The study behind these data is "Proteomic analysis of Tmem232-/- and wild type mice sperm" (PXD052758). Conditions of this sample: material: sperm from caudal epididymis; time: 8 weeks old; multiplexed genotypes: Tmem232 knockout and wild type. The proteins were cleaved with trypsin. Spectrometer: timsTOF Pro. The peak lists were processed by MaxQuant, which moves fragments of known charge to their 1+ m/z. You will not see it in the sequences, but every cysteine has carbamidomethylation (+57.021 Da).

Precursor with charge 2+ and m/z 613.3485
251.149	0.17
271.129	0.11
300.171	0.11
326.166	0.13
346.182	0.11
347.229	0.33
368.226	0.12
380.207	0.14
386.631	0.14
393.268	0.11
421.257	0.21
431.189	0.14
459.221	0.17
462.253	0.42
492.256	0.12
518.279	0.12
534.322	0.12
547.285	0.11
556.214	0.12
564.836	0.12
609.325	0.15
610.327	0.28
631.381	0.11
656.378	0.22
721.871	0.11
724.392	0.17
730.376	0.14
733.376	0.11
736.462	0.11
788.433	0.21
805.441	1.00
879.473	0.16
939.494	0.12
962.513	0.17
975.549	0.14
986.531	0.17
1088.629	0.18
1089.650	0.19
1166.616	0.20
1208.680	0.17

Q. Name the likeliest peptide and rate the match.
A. HLGLPVFN[Deamidated]TVK
Estimated confidence: 99%

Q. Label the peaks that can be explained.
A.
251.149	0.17 [b2]
271.129	0.11 [unknown]
300.171	0.11 [unknown]
326.166	0.13 [unknown]
346.182	0.11 [y6-NH3^2]
347.229	0.33 [y3]
368.226	0.12 [unknown]
380.207	0.14 [unknown]
386.631	0.14 [unknown]
393.268	0.11 [unknown]
421.257	0.21 [b4]
431.189	0.14 [unknown]
459.221	0.17 [int PVFN[Deamidated]]
462.253	0.42 [y4]
492.256	0.12 [unknown]
518.279	0.12 [unknown]
534.322	0.12 [unknown]
547.285	0.11 [unknown]
556.214	0.12 [unknown]
564.836	0.12 [unknown]
609.325	0.15 [y5]
610.327	0.28 [unknown]
631.381	0.11 [unknown]
656.378	0.22 [unknown]
721.871	0.11 [unknown]
724.392	0.17 [unknown]
730.376	0.14 [unknown]
733.376	0.11 [unknown]
736.462	0.11 [unknown]
788.433	0.21 [y7-NH3]
805.441	1.00 [y7]
879.473	0.16 [b8]
939.494	0.12 [unknown]
962.513	0.17 [b9-H2O]
975.549	0.14 [y9]
986.531	0.17 [unknown]
1088.629	0.18 [y10]
1089.650	0.19 [unknown]
1166.616	0.20 [unknown]
1208.680	0.17 [unknown]

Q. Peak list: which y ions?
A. y3, y4, y5, y7, y9 and y10.

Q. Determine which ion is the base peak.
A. At m/z 805.441 the ion is y7, which denotes the last 7 residues (PVFNTVK), charge 1+.